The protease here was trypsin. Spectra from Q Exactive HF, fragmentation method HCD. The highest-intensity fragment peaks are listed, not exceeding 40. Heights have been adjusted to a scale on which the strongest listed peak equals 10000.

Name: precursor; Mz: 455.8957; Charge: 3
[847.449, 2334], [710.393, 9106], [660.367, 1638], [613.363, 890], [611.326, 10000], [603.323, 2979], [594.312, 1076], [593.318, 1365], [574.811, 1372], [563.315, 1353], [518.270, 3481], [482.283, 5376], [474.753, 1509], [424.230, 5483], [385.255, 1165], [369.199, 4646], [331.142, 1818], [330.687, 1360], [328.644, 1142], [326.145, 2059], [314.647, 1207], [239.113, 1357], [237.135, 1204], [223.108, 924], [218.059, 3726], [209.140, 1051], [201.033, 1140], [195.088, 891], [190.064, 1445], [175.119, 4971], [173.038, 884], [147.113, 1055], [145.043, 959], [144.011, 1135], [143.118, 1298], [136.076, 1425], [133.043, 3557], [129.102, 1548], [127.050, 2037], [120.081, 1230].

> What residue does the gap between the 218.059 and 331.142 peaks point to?
The gap equals 113.083 and corresponds to leucine or isoleucine (L/I), which has a residue mass of 113.084.

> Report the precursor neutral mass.
1364.665 Da, found by subtracting 1.00728 from the m/z and multiplying the difference by 3.

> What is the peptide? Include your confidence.
C(cam)GLSTHVEIGHR [0.99]

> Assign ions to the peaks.
133.043,a1
175.119,y1
190.064,a2
195.088,int GH
209.140,int HV-CO
218.059,b2
237.135,int HV
239.113,int TH
326.145,int STH
328.644,b6++
331.142,b3
369.199,y3
424.230,y7++
474.753,y8++
482.283,y4
518.270,y9++
574.811,y10++
593.318,y5-H2O
594.312,y11-H2O++
603.323,y11++
611.326,y5
710.393,y6
847.449,y7